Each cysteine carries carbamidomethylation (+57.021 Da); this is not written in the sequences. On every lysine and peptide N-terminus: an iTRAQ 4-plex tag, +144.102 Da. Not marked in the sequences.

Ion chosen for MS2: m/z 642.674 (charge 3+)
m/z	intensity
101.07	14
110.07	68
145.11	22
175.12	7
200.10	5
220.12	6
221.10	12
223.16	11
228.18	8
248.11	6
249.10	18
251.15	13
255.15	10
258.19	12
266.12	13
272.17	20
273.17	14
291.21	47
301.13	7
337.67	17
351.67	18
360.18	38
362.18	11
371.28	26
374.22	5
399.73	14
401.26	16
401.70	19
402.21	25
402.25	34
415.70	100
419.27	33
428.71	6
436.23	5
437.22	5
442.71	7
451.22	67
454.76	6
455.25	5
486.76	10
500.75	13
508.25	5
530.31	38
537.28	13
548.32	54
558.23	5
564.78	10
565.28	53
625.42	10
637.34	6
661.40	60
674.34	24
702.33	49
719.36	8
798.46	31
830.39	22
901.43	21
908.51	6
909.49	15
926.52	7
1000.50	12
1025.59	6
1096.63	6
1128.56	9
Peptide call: QEYHQAVQHLEQK
Estimated confidence: 0.99
Modifications: only the fixed ones; Bonds covered: 12 of 12; Protein: Nucleobindin-2 (Nucb2, P81117); Observed mass: 1925.000 Da
Ion assignments: 415.70 -> b(5)^2, 110.07 -> H immonium, 451.22 -> b(6)^2, 661.40 -> y(4), 548.32 -> y(3), 565.28 -> b(3), 702.33 -> b(4), 291.21 -> y(1), 530.31 -> y(3)-H2O, 402.25 -> y(2)-NH3, 419.27 -> y(2), 798.46 -> y(5), 402.21 -> b(2), 674.34 -> a(4), 145.11 -> intact tag, 830.39 -> b(5), 901.43 -> b(6), 351.67 -> b(4)^2, 401.26 -> y(2)-H2O, 909.49 -> y(6)-NH3, 101.07 -> Q immonium, 399.73 -> y(5)^2, 273.17 -> b(1), 500.75 -> b(7)^2, 251.15 -> HL internal, 537.28 -> a(3), 266.12 -> HQ internal, 1000.50 -> b(7), 223.16 -> HL-CO internal, 564.78 -> b(8)^2, 1128.56 -> b(8), 442.71 -> b(6)-NH3^2, 301.13 -> YH internal, 926.52 -> y(6), 454.76 -> y(6)-H2O^2, 1025.59 -> y(7), 1096.63 -> y(8), 908.51 -> y(6)-H2O, 558.23 -> EYHQ internal, 200.10 -> QA internal, 455.25 -> y(6)-NH3^2, 436.23 -> HQAV internal, 508.25 -> QHLE internal, 374.22 -> a(2)

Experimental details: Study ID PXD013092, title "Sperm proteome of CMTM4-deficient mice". Sample species: Mus musculus. The sample: material: sperm; itraq mix: Cmtm4 knockout and wild type. Protease for the digest: trypsin. Data were collected on Q Exactive.